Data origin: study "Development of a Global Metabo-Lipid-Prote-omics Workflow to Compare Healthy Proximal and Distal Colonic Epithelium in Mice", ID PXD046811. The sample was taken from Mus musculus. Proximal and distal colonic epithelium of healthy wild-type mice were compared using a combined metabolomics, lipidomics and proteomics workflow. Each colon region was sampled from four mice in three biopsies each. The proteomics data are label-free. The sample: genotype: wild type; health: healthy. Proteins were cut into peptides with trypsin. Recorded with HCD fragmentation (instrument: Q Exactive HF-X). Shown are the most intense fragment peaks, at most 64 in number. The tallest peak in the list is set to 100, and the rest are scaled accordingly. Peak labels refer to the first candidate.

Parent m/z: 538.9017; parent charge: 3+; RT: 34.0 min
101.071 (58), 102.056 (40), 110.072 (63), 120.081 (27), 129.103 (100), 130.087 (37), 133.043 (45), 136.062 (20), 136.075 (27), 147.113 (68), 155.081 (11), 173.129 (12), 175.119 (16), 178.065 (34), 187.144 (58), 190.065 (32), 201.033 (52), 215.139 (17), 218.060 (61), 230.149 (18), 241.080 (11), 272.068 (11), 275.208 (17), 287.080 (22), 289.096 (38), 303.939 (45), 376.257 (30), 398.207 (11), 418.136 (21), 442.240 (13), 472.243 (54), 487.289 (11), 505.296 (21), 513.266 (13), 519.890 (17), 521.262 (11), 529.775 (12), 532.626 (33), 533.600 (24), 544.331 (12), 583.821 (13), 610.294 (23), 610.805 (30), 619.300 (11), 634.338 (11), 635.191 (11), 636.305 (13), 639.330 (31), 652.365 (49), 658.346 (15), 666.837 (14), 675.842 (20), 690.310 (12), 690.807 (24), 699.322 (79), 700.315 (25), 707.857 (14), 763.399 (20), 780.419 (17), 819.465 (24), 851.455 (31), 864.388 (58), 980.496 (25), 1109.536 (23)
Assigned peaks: 147.113 y1 | 275.208 y2 | 376.257 y3 | 505.296 y4 | 652.365 y5 | 780.419 y6 | 851.455 y7 | 980.496 y8 | 1109.536 y9 | 619.300 y10^2 | 699.322 y11^2 | 519.890 y12^3 | 218.060 b2 | 635.191 b5 | 129.103 y1-H2O | 130.087 y1-NH3 | 487.289 y4-H2O | 763.399 y6-NH3 | 610.294 y10-H2O^2 | 610.805 y10-NH3^2 | 690.310 y11-H2O^2 | 690.807 y11-NH3^2 | 190.065 a2 | 418.136 internal-C(cam)QE | 101.071 immonium Q | 102.056 immonium E | 120.081 immonium F | 133.043 immonium C(cam)
Ranking: {"GC(cam)C(cam)QEEAQFETKK": "99%"}
Modified residues: carbamidomethylation on C2 and carbamidomethylation on C3
Chemical formula: C65H103N19O25S2
Matched intensity: 52%
Backbone bonds with an ion: 12 of 12
Organism: Mus musculus
Residues whose order the peaks leave open: none